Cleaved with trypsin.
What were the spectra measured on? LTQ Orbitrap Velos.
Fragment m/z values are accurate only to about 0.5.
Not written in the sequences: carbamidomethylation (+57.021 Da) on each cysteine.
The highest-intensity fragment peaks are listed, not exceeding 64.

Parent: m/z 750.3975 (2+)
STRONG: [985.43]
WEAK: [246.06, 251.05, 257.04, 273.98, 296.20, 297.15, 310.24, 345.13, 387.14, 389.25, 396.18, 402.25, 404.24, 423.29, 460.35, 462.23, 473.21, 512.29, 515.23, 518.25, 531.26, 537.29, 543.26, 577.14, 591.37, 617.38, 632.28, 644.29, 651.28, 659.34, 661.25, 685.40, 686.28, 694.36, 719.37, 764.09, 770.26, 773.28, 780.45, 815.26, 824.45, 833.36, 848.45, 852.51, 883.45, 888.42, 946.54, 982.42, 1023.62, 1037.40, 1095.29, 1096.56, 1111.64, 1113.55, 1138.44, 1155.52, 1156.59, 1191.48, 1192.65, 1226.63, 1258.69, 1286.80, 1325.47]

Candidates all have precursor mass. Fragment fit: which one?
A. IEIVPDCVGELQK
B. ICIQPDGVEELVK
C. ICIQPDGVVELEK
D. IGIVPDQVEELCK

Result: C, ICIQPDGVVELEK. Matched b and y ions stand at 1 for A, 11 for B, 14 for C and 1 for D.

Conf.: near certain
Labelled peaks: 246.06 = a2; 257.04 = b2-NH3; 273.98 = b2; 387.14 = b3; 515.23 = b4; 518.25 = y4; 617.38 = y5; 773.28 = y7; 883.45 = b8; 888.42 = y8; 982.42 = b9; 985.43 = y9; 1096.56 = y10-NH3; 1111.64 = b10; 1113.55 = y10; 1226.63 = y11